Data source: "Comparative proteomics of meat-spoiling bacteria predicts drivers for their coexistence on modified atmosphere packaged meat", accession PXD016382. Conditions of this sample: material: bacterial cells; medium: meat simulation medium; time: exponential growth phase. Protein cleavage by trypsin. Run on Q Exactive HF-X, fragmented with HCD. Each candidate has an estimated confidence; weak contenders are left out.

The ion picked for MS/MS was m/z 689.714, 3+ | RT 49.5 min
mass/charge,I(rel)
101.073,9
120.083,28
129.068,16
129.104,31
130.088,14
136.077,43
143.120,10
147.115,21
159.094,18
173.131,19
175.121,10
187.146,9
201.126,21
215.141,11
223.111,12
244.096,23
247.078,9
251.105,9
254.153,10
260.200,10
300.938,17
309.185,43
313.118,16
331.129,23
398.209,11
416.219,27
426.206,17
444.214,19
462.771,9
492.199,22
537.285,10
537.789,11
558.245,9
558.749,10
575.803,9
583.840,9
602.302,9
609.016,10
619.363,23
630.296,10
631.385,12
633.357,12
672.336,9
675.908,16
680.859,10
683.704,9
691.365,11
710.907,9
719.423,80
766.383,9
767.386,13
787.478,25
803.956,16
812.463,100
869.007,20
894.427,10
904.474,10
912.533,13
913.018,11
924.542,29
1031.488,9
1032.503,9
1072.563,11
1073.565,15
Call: AGDSLWSIANKHGVSVANLK
Chance of being right: 99%
Lower-ranked matches: none in contention
Monoisotopic mass: 2066.0909 Da | Explained intensity: 60% | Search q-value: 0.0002 | Source protein: Peptidoglycan hydrolase (RAK27_15350, A0AAW9KA68) | Residues whose order the peaks leave open: A1-G2, N10-K11, G13-V14, S15-N18
Fragment ions:
147.115,y1 +K
260.200,y2 +L
631.385,y6
787.478,y8 +GV
924.542,y9 +H
462.771,y9++
583.840,y11++ +NK
619.363,y12++ +A
675.908,y13++ +I
719.423,y14++ +S
812.463,y15++ +W
869.007,y16++ +L
129.068,b2 +AG
244.096,b3 +D
331.129,b4 +S
444.214,b5 +L
630.296,b6 +W
904.474,b18++
129.104,y1-H2O
130.088,y1-NH3
710.907,y14-NH3++
803.956,y15-NH3++
313.118,b4-H2O
426.206,b5-H2O
101.073,a2
416.219,a5
602.302,a6
683.704,precursor-H2O+++
173.131,int SL-CO
201.126,int SL
159.094,immonium W